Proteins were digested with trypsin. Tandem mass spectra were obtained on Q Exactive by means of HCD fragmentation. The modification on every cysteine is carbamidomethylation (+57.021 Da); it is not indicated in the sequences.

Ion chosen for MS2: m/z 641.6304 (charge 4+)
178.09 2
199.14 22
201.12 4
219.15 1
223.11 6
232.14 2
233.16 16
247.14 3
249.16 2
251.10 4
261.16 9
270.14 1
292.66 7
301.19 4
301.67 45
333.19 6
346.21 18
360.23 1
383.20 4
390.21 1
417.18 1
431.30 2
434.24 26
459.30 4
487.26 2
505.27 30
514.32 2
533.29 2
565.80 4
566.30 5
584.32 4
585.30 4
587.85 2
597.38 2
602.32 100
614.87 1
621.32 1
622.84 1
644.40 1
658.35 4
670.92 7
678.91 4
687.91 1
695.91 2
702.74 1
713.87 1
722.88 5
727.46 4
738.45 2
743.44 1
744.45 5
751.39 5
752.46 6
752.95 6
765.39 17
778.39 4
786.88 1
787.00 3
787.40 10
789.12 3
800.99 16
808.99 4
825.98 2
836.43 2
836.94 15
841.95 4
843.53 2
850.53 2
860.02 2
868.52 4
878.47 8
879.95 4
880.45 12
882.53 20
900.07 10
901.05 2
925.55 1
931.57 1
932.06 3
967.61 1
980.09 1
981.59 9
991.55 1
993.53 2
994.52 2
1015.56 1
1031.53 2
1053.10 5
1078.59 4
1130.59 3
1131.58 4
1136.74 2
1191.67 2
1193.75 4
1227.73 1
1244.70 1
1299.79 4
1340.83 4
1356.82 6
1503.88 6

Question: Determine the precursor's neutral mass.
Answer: 2562.492 Da, calculated as (m/z − 1.00728) × 4.

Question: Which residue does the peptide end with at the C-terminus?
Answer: Arginine, i.e. R.

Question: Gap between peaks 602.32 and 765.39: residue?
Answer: Observed 163.07, residue mass 163.06, matched to tyrosine (Y).

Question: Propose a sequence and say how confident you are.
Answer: VVFIFGPDKKLKLSILYPATTGR
ID confidence: confident, 99%

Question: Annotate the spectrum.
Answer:
199.14  b2+
201.12  internal-LS
219.15  internal-VF-CO
232.14  y2+
233.16  internal-FI-CO
247.14  internal-VF
261.16  internal-FI
270.14  internal-PAT
292.66  y6-H2O++
301.67  y6++
333.19  y3+
346.21  b3+
360.23  internal-VFI
383.20  y7++
417.18  internal-FGPD
431.30  a4+
434.24  y4+
459.30  b4+
487.26  y5-H2O+
505.27  y5+
584.32  y6-H2O+
585.30  y6-NH3+
602.32  y6+
765.39  y7+
789.12  y21+++
843.53  b15++
878.47  y8+
900.07  b16++
981.59  b17++
1053.10  y19++
1078.59  y10+
1191.67  y11+

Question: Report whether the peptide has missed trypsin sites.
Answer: Yes: after K9, K10 and K12 (3 in all).

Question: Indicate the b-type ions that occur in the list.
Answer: b2, b3, b4, b15, b16 and b17.

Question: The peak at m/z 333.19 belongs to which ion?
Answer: The ion at m/z 333.19 is y3+, corresponding to the last 3 residues (TGR), charge 1+.

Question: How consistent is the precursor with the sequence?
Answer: With a calculated m/z of 641.6307, the error comes to -0.5 ppm.